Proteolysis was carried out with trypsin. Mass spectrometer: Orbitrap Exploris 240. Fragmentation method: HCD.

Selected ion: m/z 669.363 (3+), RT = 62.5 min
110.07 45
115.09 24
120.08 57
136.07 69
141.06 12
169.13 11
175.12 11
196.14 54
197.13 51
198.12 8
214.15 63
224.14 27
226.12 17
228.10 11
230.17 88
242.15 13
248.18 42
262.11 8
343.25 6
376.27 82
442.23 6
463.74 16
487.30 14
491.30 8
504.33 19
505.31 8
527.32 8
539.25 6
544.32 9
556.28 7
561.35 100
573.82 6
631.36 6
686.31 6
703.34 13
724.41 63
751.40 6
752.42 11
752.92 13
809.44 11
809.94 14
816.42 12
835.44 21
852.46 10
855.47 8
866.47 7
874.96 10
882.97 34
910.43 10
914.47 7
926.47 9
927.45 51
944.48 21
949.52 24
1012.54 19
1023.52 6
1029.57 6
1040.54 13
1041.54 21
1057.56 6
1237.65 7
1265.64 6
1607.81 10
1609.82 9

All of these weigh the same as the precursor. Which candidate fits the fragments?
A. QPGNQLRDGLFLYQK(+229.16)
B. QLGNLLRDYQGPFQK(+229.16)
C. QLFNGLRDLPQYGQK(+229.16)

Best fit: C
In terms of matched b and y ions, the counts are 3 for A, 4 for B and 12 for C.

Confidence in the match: 99%
Peak assignments: 120.08 [immonium F]; 136.07 [immonium Y]; 198.12 [PQ-CO internal]; 214.15 [a2]; 224.14 [b2-H2O]; 226.12 [PQ internal]; 230.17 [tag ion]; 242.15 [b2]; 262.11 [FN internal]; 376.27 [y1]; 442.23 [GLRD internal]; 463.74 [b8-H2O(2+)]; 487.30 [y2-NH3]; 504.33 [y2]; 544.32 [y3-NH3]; 561.35 [y3]; 724.41 [y4]; 752.42 [y11(2+)]; 752.92 [y11(2+)+i]; 809.44 [y12(2+)]; 809.94 [y12(2+)+i]; 835.44 [y5-NH3]; 852.46 [y5]; 882.97 [y13(2+)]; 926.47 [b8-H2O]; 927.45 [b8-NH3]; 944.48 [b8]; 949.52 [y6]; 1029.57 [a9]; 1040.54 [b9-NH3]; 1057.56 [b9]; 1265.64 [b11-NH3]